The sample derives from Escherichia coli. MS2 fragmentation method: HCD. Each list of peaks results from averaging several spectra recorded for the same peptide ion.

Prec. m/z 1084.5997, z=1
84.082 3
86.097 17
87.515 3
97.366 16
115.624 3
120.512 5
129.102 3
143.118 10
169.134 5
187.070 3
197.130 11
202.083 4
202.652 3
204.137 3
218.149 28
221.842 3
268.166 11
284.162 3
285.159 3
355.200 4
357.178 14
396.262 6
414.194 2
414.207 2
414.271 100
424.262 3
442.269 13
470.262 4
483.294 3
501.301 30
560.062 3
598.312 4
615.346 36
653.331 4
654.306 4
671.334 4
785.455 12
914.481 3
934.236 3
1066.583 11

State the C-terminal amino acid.
Lysine, K.

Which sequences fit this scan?
GLEGINSPVAK
Posterior probability: 99%

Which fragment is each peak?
{"y4": 414.27, "y6": 615.35, "y5": 501.30, "y2": 218.15, "imm(L/I)": 86.10, "b4": 357.18, "a5": 442.27, "y8": 785.46, "precursor-H2O": 1066.58, "PVA internal": 268.17, "PV internal": 197.13, "a2": 143.12, "y4-H2O": 396.26, "PV-CO internal": 169.13, "SPVA internal": 355.20, "b7-H2O": 653.33, "y6-NH3": 598.31, "b5": 470.26, "NS internal": 202.08, "b7-NH3": 654.31, "b7": 671.33, "GIN internal": 285.16, "y1-H2O": 129.10, "SPV internal": 284.16, "imm(K-NH3)": 84.08, "y9": 914.48, "y5-H2O": 483.29, "EG internal": 187.07, "EGIN internal": 414.19}